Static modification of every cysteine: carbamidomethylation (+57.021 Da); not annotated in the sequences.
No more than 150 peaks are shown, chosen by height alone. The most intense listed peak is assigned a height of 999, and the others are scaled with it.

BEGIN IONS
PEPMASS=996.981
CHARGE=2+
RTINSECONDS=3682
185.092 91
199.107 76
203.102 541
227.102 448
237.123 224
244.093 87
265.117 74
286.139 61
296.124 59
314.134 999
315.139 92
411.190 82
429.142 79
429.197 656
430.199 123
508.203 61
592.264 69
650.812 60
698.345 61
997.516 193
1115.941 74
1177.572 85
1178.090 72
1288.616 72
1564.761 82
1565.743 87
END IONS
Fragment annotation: y2-H2O+ (185.092); PE-CO internal (199.107); y2+ (203.102); PE internal (227.102); EN internal (244.093); GDL internal (286.139); y3-H2O+ (314.134); y3-H2O+ isotope (315.139); y4-H2O+ (411.190); y4+ (429.197); y4+ isotope (430.199); y5+ (592.264); b10+ (1288.616); b12+ (1564.761)
Peptide matches:
#1 LFQK[GG]LEENGDLYPESP | 90%
Mods: a diglycine remnant of ubiquitin on K4
Formula: C89H133N21O31
Theoretical neutral mass: 1991.9476 Da
Intensity explained: 75%
Bonds covered: 4 of 15
Source protein: WD repeat-containing protein 41 (Wdr41, Q3UDP0)
Taxon: Mus musculus
Neutral mass: 1991.947 Da
Order not fixed by the main ion series: L1-D10, P13-E14, S15-P16

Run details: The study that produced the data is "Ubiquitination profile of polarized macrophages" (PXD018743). The sample originates from Mus musculus. The protein sample was treated with trypsin for digestion. Note that the data were acquired on Q Exactive with HCD fragmentation.